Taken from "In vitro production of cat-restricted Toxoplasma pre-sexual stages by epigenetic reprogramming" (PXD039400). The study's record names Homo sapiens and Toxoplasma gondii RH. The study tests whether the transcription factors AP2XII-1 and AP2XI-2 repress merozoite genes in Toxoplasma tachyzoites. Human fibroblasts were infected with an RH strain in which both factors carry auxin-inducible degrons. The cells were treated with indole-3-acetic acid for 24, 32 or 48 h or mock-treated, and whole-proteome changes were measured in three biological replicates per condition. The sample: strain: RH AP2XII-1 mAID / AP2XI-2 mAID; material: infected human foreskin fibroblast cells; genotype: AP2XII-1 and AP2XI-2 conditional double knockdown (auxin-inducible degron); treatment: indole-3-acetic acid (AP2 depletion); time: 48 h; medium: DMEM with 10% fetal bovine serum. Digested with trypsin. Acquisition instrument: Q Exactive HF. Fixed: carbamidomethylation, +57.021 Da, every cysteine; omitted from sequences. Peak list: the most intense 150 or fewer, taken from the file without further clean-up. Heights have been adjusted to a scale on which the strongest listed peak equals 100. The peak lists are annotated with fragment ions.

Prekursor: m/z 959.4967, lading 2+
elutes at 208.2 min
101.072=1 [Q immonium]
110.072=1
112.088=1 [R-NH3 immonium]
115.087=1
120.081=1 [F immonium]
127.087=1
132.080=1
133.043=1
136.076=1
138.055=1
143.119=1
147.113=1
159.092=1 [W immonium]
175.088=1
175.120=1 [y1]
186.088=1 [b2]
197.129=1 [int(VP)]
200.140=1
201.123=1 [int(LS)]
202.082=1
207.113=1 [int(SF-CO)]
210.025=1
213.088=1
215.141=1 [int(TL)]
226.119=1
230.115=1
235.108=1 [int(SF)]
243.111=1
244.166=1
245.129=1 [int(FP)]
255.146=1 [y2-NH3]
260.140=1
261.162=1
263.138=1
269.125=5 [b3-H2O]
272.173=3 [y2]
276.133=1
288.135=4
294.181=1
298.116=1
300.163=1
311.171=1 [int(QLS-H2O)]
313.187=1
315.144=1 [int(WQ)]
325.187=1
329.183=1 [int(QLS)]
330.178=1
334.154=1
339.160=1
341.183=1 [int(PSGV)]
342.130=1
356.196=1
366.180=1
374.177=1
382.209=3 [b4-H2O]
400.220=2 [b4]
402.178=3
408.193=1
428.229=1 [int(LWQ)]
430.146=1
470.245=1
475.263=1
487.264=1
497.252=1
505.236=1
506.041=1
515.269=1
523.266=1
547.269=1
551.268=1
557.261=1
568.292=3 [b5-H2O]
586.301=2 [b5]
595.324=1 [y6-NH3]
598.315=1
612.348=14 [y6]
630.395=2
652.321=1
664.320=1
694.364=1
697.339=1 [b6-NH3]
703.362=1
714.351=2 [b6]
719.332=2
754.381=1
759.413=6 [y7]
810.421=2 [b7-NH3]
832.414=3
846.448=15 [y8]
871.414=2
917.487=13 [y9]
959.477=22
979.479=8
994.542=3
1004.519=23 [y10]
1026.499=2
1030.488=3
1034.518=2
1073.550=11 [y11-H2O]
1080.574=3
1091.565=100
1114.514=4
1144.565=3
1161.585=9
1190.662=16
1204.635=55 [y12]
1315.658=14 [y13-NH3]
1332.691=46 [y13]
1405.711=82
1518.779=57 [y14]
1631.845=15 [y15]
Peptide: NATLWQLSSASFPSGVPR
P(correct): 99%
PTMs: none; Elemental formula: C86H132N24O26; Theoretical neutral mass: 1916.9745 Da; Intensity explained: 50%; Protein match: Putative collagen alpha-1(III) chain, related protein (BN1205_097300, A0A125YIJ7); Observed mass: 1916.979 Da